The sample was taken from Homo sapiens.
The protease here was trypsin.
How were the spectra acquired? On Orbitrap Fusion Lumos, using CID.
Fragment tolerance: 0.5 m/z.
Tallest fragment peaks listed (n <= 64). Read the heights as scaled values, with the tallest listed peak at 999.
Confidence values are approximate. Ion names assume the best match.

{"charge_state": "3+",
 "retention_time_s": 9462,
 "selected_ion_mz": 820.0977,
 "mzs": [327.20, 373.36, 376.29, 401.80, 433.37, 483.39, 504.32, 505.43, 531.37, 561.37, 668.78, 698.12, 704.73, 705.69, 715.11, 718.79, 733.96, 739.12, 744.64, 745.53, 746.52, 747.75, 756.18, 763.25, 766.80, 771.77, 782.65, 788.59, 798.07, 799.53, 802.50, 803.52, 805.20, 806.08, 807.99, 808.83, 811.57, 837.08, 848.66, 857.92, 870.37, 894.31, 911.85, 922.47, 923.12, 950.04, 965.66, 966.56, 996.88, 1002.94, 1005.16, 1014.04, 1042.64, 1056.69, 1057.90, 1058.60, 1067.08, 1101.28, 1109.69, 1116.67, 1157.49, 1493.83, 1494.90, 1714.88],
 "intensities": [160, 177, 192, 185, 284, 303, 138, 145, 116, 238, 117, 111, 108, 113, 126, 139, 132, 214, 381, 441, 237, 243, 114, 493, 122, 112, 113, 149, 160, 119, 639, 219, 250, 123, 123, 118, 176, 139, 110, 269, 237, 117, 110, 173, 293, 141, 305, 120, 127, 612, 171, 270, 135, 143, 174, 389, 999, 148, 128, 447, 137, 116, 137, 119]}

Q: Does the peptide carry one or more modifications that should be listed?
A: Yes, specifically carbamidomethylation on C5 and a TMT 6/10/11-plex tag on K21.

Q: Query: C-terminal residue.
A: Lysine (K)

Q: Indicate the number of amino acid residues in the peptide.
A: Number of residues: 21.

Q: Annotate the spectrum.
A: b3 327.20, y6^2 373.36, y1 376.29, y7^2 401.80, y2 433.37, y8^2 483.39, y3 504.32, y4 561.37, y17^3 668.78, b12^2 698.12, y19^3 744.64, y6 745.53, y6 13C 746.52, b13^2 747.75, y13^2 763.25, y7 802.50, y7 13C 803.52, b15-H2O^2 848.66, b15^2 857.92, y15^2 894.31, y16^2 922.47, y8 965.66, y8 13C 966.56, y17^2 1002.94, b13 1493.83

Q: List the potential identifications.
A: NLVQC[+57.0215]GDFPHLLVYGPSGAGK[+229.1629]
How sure: very high, 99%
Other contenders: n/a

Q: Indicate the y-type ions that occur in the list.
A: y1, y2, y3, y4, y6, y7, y8, y13, y15, y16, y17 and y19.

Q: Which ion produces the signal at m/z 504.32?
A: m/z 504.32 corresponds to y3, i.e. the last 3 residues (AGK), charge 1+.

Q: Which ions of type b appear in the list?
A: b3, b12, b13 and b15.

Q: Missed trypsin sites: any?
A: There are none.